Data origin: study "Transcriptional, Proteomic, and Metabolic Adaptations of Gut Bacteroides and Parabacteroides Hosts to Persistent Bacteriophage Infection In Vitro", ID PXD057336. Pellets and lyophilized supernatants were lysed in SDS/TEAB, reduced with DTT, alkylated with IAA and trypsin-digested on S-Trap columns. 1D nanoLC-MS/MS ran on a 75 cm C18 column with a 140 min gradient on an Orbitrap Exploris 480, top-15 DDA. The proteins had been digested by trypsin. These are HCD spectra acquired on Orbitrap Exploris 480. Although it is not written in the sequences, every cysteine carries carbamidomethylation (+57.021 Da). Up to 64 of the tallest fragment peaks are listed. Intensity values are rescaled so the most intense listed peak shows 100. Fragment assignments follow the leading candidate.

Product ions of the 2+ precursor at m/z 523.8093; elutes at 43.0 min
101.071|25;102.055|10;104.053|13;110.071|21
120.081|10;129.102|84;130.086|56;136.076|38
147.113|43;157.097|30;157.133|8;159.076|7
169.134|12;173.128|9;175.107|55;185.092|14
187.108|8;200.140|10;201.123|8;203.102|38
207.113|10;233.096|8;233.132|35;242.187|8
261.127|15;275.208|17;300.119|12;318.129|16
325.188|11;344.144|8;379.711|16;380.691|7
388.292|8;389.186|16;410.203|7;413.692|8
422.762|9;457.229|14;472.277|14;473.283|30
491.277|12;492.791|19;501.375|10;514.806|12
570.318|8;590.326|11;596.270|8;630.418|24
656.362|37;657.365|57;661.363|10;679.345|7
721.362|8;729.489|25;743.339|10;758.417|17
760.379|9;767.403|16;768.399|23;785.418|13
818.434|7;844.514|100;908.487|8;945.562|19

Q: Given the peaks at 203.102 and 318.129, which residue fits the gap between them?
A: gap=115.027; residue=aspartate (D); residue mass=115.027

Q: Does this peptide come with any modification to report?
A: The answer is no.

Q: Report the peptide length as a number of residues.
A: 9 residues.

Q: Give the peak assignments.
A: 147.113 is y1 +K; 275.208 is y2 +K; 388.292 is y3 +L; 501.375 is y4 +L; 630.418 is y5 +E; 729.489 is y6 +V; 844.514 is y7 +D; 422.762 is y7 2+; 945.562 is y8 +T; 473.283 is y8 2+; 203.102 is b2 +TT; 318.129 is b3 +D; 129.102 is y1-H2O; 130.086 is y1-NH3; 185.092 is b2-H2O; 300.119 is b3-H2O; 175.107 is a2; 514.806 is precursor-H2O 2+; 344.144 is int(DVE); 457.229 is int(DVEL); 102.055 is imm(E)

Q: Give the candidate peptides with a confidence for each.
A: TTDVELLKK [99%]

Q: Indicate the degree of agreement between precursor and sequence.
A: Computed m/z 523.8082, giving +2.0 ppm error.